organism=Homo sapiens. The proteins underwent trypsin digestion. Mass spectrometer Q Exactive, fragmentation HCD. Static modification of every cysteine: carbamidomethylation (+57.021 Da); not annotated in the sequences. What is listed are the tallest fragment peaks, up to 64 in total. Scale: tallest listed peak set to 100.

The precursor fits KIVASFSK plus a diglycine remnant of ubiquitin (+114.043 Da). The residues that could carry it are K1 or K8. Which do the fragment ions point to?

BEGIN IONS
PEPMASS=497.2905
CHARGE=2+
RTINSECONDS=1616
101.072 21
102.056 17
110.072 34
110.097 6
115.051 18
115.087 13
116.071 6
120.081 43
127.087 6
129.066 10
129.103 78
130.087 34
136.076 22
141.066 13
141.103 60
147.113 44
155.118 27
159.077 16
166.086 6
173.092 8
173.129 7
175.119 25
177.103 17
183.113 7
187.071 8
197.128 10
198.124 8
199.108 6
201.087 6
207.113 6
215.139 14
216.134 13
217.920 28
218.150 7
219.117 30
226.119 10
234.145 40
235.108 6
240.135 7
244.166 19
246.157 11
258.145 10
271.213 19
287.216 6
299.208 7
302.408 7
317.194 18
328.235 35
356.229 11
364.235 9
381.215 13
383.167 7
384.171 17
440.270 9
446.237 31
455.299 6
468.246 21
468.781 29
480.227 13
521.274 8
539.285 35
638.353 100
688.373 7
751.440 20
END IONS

The modified site is K1, giving K(gg)IVASFSK. The assignment to K1 agrees with y1+ at 147.113, y2+ at 234.145 and y6+ at 638.353, while the assignment to K8 does not.

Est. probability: 0.99
Ion assignments:
  638.353 y6+
  129.103 y1-H2O+
  147.113 y1+
  120.081 imm F
  234.145 y2+
  539.285 y5+
  328.235 a2+
  130.087 y1-NH3+
  468.246 y4+
  751.440 y7+
  381.215 y3+
  216.134 y2-H2O+
  356.229 b2+
  258.145 internal VAS
  521.274 y5-H2O+
  240.135 internal VAS-H2O
  455.299 b3+